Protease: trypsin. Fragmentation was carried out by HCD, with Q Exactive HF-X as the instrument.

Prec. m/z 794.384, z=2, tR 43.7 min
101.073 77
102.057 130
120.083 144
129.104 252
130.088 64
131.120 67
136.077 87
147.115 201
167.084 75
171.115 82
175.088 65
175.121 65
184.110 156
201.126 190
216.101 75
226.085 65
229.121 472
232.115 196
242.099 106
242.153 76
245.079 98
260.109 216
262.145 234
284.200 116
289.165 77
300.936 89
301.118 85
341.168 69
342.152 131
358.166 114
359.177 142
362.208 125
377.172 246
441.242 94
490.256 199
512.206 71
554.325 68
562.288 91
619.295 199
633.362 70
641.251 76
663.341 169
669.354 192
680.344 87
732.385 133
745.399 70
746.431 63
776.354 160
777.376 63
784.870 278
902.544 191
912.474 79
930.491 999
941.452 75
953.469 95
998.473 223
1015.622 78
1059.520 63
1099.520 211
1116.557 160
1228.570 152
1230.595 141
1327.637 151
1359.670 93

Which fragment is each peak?
y8 (930.491), b2 (229.121), y1-18 (129.104), y3 (377.172), y2 (262.145), y10-17 (1099.520), y1 (147.115), y5 (619.295), y4 (490.256), internal PTLELN(deam) (669.354), a2 (201.126), y10 (1116.557), y11 (1230.595), y6 (732.385), immonium E (102.057), b3 (358.166), internal DE (245.079), internal EPTL (441.242), internal ENG (301.118), y8-18 (912.474), b6-17 (641.251), b5-17 (512.206), internal PTLEL (554.325), y1-17 (130.088)

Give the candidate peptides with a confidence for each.
LDENGEPTLELN(deam)DK
Probability correct: 0.99

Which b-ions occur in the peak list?
b2 and b3.

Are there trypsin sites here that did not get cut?
No missed sites.

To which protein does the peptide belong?
Glutamine synthetase (glnA, A0AAW9JX88, Carnobacterium maltaromaticum), residues 140 to 153.